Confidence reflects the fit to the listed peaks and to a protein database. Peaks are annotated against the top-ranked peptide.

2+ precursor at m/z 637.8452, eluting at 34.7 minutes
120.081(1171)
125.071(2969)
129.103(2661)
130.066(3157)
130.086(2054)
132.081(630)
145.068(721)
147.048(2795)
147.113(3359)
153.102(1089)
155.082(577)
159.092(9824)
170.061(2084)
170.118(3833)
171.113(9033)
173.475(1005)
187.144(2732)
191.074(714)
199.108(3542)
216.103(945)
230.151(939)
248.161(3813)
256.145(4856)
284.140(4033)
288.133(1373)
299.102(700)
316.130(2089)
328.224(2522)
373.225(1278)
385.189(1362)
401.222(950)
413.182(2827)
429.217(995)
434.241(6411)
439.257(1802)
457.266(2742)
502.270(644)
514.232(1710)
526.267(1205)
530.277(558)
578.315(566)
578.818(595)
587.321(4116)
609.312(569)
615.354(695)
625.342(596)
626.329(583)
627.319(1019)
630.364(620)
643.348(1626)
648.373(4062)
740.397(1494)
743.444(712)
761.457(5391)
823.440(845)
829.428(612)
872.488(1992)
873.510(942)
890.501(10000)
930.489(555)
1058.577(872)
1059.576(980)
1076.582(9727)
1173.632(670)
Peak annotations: 129.103 is y1-H2O | 130.086 is y1-NH3 | 147.113 is y1 | 159.092 is imm(W) | 171.113 is a2 | 199.108 is b2 | 230.151 is y2-H2O | 248.161 is y2 | 256.145 is int PW-CO | 284.140 is int PW | 288.133 is int WT | 316.130 is int WE | 328.224 is int LK[hydroxyisobutyryl] | 373.225 is int K[hydroxyisobutyryl]W-CO | 385.189 is b3 | 401.222 is int K[hydroxyisobutyryl]W | 413.182 is int PWE | 429.217 is int WEL | 434.241 is y3 | 439.257 is int ELK[hydroxyisobutyryl]-H2O | 457.266 is int ELK[hydroxyisobutyryl] | 502.270 is int K[hydroxyisobutyryl]WT | 514.232 is b4 | 526.267 is int PWEL | 530.277 is y7-NH3++ | 578.315 is y8-H2O++ | 578.818 is y8-H2O++ isotope | 587.321 is y8++ | 615.354 is int LK[hydroxyisobutyryl]WT | 627.319 is b5 | 630.364 is y4-H2O | 643.348 is int WELK[hydroxyisobutyryl] | 648.373 is y4 | 740.397 is int PWELK[hydroxyisobutyryl] | 743.444 is y5-H2O | 761.457 is y5 | 823.440 is b6-H2O | 872.488 is y6-H2O | 890.501 is y6 | 1058.577 is y7-H2O | 1059.576 is y7-H2O isotope | 1076.582 is y7 | 1173.632 is y8
Shortlist:
1) TPWELK[hydroxyisobutyryl]WTK (prob. 0.90)
PTMs: hydroxyisobutyrylation on K6 | Molecular formula: C62H91N13O16 | Precursor error: +4.1 ppm | Intensity explained: 80% | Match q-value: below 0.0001 | Observed mass: 1273.676 Da

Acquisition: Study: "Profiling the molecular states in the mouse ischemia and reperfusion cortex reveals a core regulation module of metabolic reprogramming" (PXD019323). Source organism: Mus musculus. Brain tissue lysed in 8 M urea, reduced, alkylated, trypsin digested; lactylpeptides enriched with pan anti-lactyllysine antibody beads; nanoLC (EASY-nLC 1000, 15 cm C18) on Q Exactive Plus, DDA top 12. Cleaved with trypsin. Run on Q Exactive Plus, fragmented with HCD.